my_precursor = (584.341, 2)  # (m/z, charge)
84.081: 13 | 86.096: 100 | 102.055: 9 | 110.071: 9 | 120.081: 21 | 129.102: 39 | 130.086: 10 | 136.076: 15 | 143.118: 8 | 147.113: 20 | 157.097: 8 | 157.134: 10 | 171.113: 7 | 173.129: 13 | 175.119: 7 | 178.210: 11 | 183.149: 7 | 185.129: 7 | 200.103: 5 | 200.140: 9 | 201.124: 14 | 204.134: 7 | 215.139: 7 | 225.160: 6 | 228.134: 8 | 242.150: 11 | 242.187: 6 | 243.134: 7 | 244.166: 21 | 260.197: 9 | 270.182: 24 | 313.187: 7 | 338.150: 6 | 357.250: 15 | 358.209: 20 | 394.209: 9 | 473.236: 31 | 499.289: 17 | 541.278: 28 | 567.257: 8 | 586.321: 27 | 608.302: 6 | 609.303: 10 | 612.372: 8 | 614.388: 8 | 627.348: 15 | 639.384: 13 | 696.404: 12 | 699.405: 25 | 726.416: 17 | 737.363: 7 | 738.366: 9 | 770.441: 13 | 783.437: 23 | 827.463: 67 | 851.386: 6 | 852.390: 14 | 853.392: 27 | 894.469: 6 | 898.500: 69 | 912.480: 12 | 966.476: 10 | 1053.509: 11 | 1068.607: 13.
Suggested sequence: VGIAGALIN[Deamidated]NPK
Reliability: 95%
Formula: C52H90N14O16
Calculated mass: 1166.6659 Da
Intensity explained: 55%
Backbone bonds with an ion: 11 of 11
Precursor neutral mass: 1166.667 Da
Annotated peaks: 84.081 (Imm-K-NH3), 86.096 (Imm-L/I), 129.102 (a2), 130.086 (y1-NH3), 143.118 (int(GI-CO)), 147.113 (y1), 157.097 (b2), 157.134 (int(IA-CO)), 171.113 (int(GI)), 185.129 (int(IA)), 200.103 (int(AGA)), 242.150 (int(GIA)), 242.187 (a3), 244.166 (y2), 270.182 (b3), 313.187 (int(IAGA)), 358.209 (y3), 473.236 (y4), 586.321 (y5), 699.405 (y6), 770.441 (y7), 827.463 (y8), 898.500 (y9), 1068.607 (y11)

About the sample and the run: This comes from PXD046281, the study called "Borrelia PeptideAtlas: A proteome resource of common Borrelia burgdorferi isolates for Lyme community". The analysed material came from Borreliella burgdorferi. Sample details: run type: fraction series; strain: B31-5A4; extract: total proteome, high pH reversed-phase fractionation; fraction: fraction 3.